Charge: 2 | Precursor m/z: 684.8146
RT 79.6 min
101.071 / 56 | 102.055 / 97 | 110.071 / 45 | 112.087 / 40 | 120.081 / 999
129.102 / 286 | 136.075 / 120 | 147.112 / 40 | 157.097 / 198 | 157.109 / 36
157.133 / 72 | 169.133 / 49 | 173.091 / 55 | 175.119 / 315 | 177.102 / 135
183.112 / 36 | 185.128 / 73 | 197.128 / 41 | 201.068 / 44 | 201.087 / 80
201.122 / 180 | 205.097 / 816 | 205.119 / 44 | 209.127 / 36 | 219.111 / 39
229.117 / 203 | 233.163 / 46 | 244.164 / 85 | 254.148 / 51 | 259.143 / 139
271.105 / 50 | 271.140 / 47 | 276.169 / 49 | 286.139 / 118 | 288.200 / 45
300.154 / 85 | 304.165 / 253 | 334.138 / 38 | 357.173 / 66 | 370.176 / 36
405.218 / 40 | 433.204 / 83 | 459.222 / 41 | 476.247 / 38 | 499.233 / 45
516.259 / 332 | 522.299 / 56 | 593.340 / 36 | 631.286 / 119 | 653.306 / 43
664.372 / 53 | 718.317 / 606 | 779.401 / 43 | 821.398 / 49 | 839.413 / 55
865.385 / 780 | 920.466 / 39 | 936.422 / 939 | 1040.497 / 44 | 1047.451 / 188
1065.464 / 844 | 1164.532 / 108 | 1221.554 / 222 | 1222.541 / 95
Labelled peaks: imm(E) 102.055; imm(R-NH3) 112.087; imm(F) 120.081; GV-CO internal 129.102; GV internal 157.097; y1-H2O 157.109; EA-CO internal 173.091; y1 175.119; a2 177.102; EA internal 201.087; VE-CO internal 201.122; b2 205.097; AF internal 219.111; VE internal 229.117; a3 276.169; GVE internal 286.139; y2 288.200; VEA internal 300.154; b3 304.165; GVEA internal 357.173; b4 433.204; y3-NH3 499.233; y3 516.259; y4 631.286; y5 718.317; y6 865.385; y7 936.422; y8-H2O 1047.451; y8 1065.464; y9 1164.532; y10 1221.554
Peptide matches:
1. FGVEAFSDC(+125.05)LR (very strong, 99%)
Molecular formula: C61H89N15O19S
Theoretical neutral mass: 1367.6180 Da
Mass error: -2.4 ppm
Explained intensity: 82%
Bonds covered: 10 of 10
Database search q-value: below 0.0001
Protein match: D-beta-hydroxybutyrate dehydrogenase, mitochondrial (Bdh1, P29147)

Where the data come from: The sample derives from Rattus norvegicus. Experimental condition: material: cardiac mitochondria; treatment: ex vivo ischemia-reperfusion; medium: hyperglycemic Krebs-Henseleit buffer. Digestion was done with trypsin. Spectra were acquired on Q Exactive HF.